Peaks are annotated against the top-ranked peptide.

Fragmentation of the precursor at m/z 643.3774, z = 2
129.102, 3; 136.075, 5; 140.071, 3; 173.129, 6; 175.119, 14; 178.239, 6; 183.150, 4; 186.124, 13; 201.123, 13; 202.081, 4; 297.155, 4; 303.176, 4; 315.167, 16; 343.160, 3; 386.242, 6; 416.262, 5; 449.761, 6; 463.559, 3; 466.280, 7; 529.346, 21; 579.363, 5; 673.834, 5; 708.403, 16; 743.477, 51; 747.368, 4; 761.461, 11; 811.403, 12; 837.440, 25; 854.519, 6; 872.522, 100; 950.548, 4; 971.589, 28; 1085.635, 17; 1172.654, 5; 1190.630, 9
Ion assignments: 175.119: y(1); 303.176: y(2); 416.262: y(3); 529.346: y(4); 743.477: y(6); 872.522: y(7); 971.589: y(8); 1085.635: y(9); 1172.654: y(10); 201.123: b(2); 315.167: b(3); 297.155: b(3)-H2O; 173.129: a(2); 202.081: internal SN; 343.160: internal NVE
Best match: LSNVETILLQR
Confidence: 0.99
Close rivals: none in contention
PTMs: none
Molecular formula: C56H100N16O18
Mass error: +0.1 ppm
Matched intensity: 66%
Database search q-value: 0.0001
Measured neutral mass: 1284.740 Da
Order not fixed by the main ion series: T6-I7

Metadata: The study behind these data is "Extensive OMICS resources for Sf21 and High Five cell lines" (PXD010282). The study covers Spodoptera frugiperda and Trichoplusia ni. The sample: strain: High Five; material: cells; extract: tryptic peptides, high pH reversed-phase prefractionated; method: MaxQuant Andromeda peak list, HCD FTMS. The proteins had been digested by trypsin. The software merged each recognised isotope cluster into one peak at charge 1.